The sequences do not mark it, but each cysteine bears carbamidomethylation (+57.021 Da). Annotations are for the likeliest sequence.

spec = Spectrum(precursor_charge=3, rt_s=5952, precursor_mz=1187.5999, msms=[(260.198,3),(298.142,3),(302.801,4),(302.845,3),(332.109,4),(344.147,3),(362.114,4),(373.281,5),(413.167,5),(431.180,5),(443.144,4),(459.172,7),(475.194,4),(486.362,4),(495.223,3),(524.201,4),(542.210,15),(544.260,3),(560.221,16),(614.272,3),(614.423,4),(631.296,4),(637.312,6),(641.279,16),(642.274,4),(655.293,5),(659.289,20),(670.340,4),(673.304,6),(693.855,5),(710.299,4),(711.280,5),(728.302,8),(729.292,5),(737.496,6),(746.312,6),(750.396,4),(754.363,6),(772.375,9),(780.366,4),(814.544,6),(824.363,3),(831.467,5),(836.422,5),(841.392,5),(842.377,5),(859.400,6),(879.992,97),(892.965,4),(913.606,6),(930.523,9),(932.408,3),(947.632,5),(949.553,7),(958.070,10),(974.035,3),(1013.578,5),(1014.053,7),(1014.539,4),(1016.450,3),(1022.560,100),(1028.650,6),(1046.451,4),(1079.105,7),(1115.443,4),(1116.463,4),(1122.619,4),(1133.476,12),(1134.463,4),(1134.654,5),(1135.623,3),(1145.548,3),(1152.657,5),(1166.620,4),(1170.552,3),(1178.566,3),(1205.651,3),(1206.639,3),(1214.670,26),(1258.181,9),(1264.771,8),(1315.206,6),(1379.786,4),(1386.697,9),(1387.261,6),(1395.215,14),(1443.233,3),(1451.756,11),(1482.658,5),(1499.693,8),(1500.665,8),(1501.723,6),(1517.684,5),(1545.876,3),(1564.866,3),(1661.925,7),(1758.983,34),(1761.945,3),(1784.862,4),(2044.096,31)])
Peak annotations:
ion	m/z
y2	260.20
y3	373.28
y4	486.36
y5	614.42
y7	814.54
y8	913.61
y9	1028.65
y11	1264.77
y12	1379.79
y14	1564.87
y15	1661.93
y15++	831.47
y16	1758.98
y16++	879.99
y17++	930.52
y18++	974.04
y19	2044.10
y19++	1022.56
y20++	1079.11
y21++	1122.62
y23++	1214.67
y24++	1258.18
y25++	1315.21
y26++	1395.22
y27++	1451.76
b3	344.15
b4	459.17
b5	560.22
b6	659.29
b7	772.38
b8	932.41
b9	1046.45
b10	1133.48
b14	1517.68
y19-NH3++	1014.05
y23-H2O++	1205.65
y26-NH3++	1386.70
y27-NH3++	1443.23
b5-H2O	542.21
b6-H2O	641.28
b7-H2O	754.36
b10-NH3	1116.46
b14-H2O	1499.69
b14-NH3	1500.67
a4	431.18
a6	631.30
internal DDT	332.11
internal CNS	362.11
internal PPGQD	495.22
Best match: VEDDTVICNSPSSIPSTPPGQDHVDVSIQLLLK - almost certain, 99%
Molecular formula: C153H250N40O55S
Calculated monoisotopic mass: 3559.7716 Da
Intensity explained: 72%
Bonds covered: 25 of 32
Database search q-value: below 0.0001
Neutral mass: 3559.778 Da

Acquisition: organism=Mus musculus. Recorded for this sample: strain: C57BL/6; material: jejunum enterocytes. Cleavage enzyme: trypsin. The fragmentation method was HCD.